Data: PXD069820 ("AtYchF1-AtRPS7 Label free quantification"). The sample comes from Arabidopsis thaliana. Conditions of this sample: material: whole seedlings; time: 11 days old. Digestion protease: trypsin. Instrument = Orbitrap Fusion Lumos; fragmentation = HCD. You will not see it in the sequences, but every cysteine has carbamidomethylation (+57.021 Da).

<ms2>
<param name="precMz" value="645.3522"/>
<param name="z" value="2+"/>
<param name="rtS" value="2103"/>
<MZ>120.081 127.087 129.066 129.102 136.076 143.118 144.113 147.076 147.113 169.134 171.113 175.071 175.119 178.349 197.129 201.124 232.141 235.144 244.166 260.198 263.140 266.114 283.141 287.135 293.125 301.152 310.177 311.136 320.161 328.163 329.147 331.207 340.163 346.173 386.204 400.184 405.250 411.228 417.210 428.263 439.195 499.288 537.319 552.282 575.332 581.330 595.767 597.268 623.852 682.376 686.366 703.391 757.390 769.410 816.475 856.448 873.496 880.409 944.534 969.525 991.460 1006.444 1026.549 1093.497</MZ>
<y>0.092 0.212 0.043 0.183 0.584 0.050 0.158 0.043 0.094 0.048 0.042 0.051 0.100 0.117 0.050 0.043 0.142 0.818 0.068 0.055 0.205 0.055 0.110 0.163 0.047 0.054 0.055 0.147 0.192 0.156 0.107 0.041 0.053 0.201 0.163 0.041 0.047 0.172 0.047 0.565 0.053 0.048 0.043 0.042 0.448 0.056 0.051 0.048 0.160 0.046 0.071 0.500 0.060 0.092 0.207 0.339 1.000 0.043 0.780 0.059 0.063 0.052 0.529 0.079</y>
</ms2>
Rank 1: SSK[Carbamyl]AGLQFPVGR
Confidence: leaning
Other possibilities: [Carbamyl]-SSKAGLQFPVGR [doubtful]
Localization is not certain.
Observed mass: 1288.690 Da
Peak annotations, assuming the first: 175.119 is y1 | 232.141 is y2 | 331.207 is y3 | 428.263 is y4 | 575.332 is y5 | 703.391 is y6 | 816.475 is y7 | 873.496 is y8 | 944.534 is y9 | 175.071 is b2 | 346.173 is b3 | 417.210 is b4 | 686.366 is y6-NH3 | 328.163 is b3-H2O | 329.147 is b3-NH3 | 400.184 is b4-NH3 | 147.076 is a2 | 129.066 is int. AG | 143.118 is int. GL-CO | 169.134 is int. PV-CO | 171.113 is int. GL | 197.129 is int. PV | 120.081 is immonium F